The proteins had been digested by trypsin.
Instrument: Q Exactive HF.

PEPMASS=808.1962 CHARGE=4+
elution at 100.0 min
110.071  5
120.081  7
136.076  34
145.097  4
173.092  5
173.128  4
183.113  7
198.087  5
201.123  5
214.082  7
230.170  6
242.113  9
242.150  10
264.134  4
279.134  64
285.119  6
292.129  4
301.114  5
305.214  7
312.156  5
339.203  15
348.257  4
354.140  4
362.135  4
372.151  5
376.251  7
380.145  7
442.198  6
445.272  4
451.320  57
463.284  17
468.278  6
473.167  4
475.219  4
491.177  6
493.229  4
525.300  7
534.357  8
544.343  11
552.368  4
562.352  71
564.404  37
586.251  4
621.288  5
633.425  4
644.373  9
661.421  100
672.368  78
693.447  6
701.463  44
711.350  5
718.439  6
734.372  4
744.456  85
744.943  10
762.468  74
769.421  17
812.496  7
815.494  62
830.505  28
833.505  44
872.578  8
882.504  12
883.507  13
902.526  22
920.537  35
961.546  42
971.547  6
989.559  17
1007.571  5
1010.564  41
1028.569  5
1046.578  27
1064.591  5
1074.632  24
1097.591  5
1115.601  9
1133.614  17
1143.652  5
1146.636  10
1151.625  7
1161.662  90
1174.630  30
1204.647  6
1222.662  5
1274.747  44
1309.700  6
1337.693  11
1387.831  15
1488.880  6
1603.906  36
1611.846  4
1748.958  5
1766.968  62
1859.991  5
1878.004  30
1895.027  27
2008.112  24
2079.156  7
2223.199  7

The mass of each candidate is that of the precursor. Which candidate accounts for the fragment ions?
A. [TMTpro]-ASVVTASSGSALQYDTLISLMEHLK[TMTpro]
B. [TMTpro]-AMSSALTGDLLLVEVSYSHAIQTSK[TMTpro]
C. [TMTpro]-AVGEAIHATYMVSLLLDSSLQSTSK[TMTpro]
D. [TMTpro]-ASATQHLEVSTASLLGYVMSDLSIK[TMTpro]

A, peptide [TMTpro]-ASVVTASSGSALQYDTLISLMEHLK[TMTpro].

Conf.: 0.99
Peak assignments: 110.071 imm. H, 136.076 imm. Y, 145.097 int. TA-CO, 173.092 int. TA, 173.128 int. VT-CO, 183.113 int. VT-H2O, 201.123 int. VT, 242.150 int. LQ, 264.134 int. QY-CO, 292.129 int. QY, 305.214 tag ion, 348.257 a(1), 362.135 int. YDT-H2O, 376.251 b(1), 380.145 int. YDT, 445.272 b(2)-H2O, 451.320 y(1), 463.284 b(2), 493.229 int. YDTL, 534.357 a(3), 544.343 b(3)-H2O, 562.352 b(3), 564.404 y(2), 633.425 a(4), 661.421 b(4), 701.463 y(3), 744.456 b(5)-H2O, 744.943 y(10)++, 762.468 b(5), 812.496 y(4)-H2O, 815.494 b(6)-H2O, 830.505 y(4), 833.505 b(6), 902.526 b(7)-H2O, 920.537 b(7), 961.546 y(5), 989.559 b(8)-H2O, 1007.571 b(8), 1046.578 b(9)-H2O, 1064.591 b(9), 1074.632 y(6), 1133.614 b(10)-H2O, 1143.652 y(7)-H2O, 1151.625 b(10), 1161.662 y(7), 1204.647 b(11)-H2O, 1222.662 b(11), 1274.747 y(8), 1387.831 y(9), 1488.880 y(10), 1603.906 y(11), 1748.958 y(12)-H2O, 1766.968 y(12), 1878.004 y(13)-NH3, 1895.027 y(13), 2008.112 y(14), 2079.156 y(15), 2223.199 y(17)